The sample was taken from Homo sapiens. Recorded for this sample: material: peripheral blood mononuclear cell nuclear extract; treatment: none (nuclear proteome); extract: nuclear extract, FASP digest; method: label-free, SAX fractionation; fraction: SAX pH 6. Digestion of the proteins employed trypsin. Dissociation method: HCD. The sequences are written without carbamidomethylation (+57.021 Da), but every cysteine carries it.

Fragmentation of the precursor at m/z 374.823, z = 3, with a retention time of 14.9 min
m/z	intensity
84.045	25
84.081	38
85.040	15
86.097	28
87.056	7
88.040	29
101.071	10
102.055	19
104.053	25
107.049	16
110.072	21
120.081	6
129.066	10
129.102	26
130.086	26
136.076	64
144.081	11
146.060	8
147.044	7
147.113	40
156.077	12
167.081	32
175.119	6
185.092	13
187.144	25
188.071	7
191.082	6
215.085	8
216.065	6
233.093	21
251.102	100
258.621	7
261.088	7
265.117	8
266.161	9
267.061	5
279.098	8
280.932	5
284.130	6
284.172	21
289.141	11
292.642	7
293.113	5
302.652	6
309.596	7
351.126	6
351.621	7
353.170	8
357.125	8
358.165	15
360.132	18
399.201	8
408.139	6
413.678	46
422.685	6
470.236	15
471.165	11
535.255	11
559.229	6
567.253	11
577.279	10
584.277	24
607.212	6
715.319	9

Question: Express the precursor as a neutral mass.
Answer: 1121.447 Da = 3 × (m/z − 1.00728).

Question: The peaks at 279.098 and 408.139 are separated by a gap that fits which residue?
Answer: The residue mass of glutamate (E) is 129.043, which matches the gap of 129.041.

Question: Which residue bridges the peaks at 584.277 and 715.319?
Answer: The separation is 131.042, consistent with methionine (M) at residue mass 131.040.

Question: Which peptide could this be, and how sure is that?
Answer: DYEMNAN(+0.98)HK, 0.99

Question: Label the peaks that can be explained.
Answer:
m/z 147.113: y1
m/z 284.172: y2
m/z 399.201: y3
m/z 470.236: y4
m/z 584.277: y5
m/z 292.642: y5^2+
m/z 715.319: y6
m/z 358.165: y6^2+
m/z 422.685: y7^2+
m/z 279.098: b2
m/z 408.139: b3
m/z 129.102: y1-18
m/z 130.086: y1-17
m/z 266.161: y2-18
m/z 567.253: y5-17
m/z 284.130: y5-17^2+
m/z 413.678: y7-18^2+
m/z 261.088: b2-18
m/z 88.040: a1
m/z 251.102: a2
m/z 265.117: int YE-28
m/z 293.113: int YE
m/z 84.045: immonium E-18
m/z 84.081: immonium K-17
m/z 87.056: immonium N
m/z 102.055: immonium E
m/z 104.053: immonium M
m/z 110.072: immonium H
m/z 136.076: immonium Y

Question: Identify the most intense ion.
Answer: At m/z 251.102 the ion is a2, which denotes the first 2 residues (DY), charge 1+, minus CO.

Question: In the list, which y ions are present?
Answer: y1, y2, y3, y4, y5, y6 and y7.